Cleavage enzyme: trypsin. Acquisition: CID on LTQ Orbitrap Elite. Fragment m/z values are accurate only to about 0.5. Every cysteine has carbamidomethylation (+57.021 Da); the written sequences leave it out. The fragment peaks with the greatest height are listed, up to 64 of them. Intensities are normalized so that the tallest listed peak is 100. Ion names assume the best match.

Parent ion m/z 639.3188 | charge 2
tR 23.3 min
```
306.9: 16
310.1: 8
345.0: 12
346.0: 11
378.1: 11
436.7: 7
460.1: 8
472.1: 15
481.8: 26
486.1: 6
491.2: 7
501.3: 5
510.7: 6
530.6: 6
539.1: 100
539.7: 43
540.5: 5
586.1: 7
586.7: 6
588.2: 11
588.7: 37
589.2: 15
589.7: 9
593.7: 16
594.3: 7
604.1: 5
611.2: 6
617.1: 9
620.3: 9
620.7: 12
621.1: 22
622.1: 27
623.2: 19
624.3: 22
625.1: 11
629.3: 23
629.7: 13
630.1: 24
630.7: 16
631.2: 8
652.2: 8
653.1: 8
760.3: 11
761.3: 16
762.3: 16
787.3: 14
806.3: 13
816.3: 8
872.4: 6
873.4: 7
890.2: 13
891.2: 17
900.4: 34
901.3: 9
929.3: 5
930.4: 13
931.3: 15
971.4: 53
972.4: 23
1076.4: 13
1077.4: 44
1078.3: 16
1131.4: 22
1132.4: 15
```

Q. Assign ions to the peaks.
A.
| m/z | ion |
|---|---|
| 306.9 | y2+ |
| 378.1 | y3+ |
| 472.1 | b4+ |
| 481.8 | y8++ |
| 486.1 | b9++ |
| 491.2 | y4+ |
| 539.1 | y9++ |
| 604.1 | y5-H2O+ |
| 622.1 | y5+ |
| 630.1 | prec-H2O++ |
| 787.3 | b7+ |
| 806.3 | y7+ |
| 872.4 | a8+ |
| 900.4 | b8+ |
| 901.3 | b8+ M+1 |
| 971.4 | b9+ |
| 972.4 | b9+ M+1 |
| 1077.4 | y9+ |
| 1078.3 | y9+ M+1 |
| 1131.4 | b10+ |
| 1132.4 | b10+ M+1 |

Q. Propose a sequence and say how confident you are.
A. VTDRPSMIACK (99%)

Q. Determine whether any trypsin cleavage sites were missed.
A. It has none.

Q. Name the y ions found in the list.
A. y2, y3, y4, y5, y7, y8 and y9.

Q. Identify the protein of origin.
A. Transketolase (A4U53_31580, A0A179BEF2, Rhizobium leguminosarum), residues 246 to 256 (other genes whose proteins hold it: 2).